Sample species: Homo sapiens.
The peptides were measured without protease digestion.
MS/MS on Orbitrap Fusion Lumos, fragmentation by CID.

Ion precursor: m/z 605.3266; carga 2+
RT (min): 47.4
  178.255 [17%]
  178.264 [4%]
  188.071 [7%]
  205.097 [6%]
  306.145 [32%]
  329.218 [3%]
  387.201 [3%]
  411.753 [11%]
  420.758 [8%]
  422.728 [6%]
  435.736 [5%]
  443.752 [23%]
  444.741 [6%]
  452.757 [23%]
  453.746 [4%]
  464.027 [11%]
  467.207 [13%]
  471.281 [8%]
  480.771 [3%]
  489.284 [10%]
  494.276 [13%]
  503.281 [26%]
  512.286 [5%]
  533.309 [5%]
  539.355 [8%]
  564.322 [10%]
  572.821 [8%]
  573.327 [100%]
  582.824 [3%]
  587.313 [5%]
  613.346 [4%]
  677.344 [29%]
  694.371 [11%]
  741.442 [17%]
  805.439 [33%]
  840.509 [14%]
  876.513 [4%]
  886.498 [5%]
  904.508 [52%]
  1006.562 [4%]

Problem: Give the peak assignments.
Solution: [(205.097, "y(1)"), (306.145, "y(2)"), (329.218, "int. KVT"), (387.201, "y(3)-H2O"), (443.752, "b(7)-H2O 2+"), (452.757, "b(7) 2+"), (467.207, "b(3)"), (494.276, "b(8)-H2O 2+"), (503.281, "b(8) 2+"), (533.309, "y(4)"), (539.355, "int. PLKVT"), (573.327, "precursor-CH4SO 2+"), (613.346, "b(5)-CH4SO"), (677.344, "b(5)"), (741.442, "b(6)-CH4SO"), (805.439, "b(6)"), (840.509, "b(7)-CH4SO"), (876.513, "a(7)"), (886.498, "b(7)-H2O"), (904.508, "b(7)")]

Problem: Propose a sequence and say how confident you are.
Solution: RM[Oxidation]YPLKVTW (confidence 0.99)

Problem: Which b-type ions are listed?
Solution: b3, b5, b6, b7 and b8.